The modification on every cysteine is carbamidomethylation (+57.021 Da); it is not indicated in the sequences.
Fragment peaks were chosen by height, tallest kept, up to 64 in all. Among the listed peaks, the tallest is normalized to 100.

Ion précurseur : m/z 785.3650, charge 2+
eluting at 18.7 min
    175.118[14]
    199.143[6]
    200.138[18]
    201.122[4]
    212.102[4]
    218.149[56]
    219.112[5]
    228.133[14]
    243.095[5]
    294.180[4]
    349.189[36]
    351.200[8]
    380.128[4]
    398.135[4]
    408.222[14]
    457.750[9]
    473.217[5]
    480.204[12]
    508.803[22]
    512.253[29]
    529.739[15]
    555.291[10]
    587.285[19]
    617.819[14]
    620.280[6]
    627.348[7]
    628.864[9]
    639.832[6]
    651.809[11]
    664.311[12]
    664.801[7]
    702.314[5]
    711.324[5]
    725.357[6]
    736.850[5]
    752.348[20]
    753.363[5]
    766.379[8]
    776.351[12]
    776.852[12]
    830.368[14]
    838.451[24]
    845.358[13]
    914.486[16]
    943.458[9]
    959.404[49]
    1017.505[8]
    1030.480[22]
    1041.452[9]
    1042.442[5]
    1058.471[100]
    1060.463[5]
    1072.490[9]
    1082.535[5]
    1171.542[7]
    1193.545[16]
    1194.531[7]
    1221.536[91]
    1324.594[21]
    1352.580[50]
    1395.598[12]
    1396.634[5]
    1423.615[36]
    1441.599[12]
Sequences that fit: {"[+42.0106]-AESTREENVYMAK": "almost certain, 99%"}
Chemical formula: C65H104N18O25S
Error: +0.9 ppm
Matched intensity: 61%
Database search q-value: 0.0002
Order not shown by the fragments: A1-E2, S3-R5
Fragment matches:
1058.471 → b9+
1221.536 → b10+
218.149 → y2+
1352.580 → b11+
959.404 → b8+
1423.615 → b12+
349.189 → y3+
512.253 → y4+
1030.480 → a9+
587.285 → b5+
200.138 → y2-H2O+
1193.545 → a10+
529.739 → b9++
845.358 → b7+
664.311 → y11++
776.852 → p-NH3++
480.204 → b8++
776.351 → p-H2O++
1041.452 → b9-NH3+
725.357 → y6+
243.095 → b2+
201.122 → y2-NH3+

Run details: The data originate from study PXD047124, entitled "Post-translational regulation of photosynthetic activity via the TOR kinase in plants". The specimen is from Nicotiana benthamiana. Protein digestion was performed with trypsin. How were the spectra acquired? On Q Exactive, using HCD.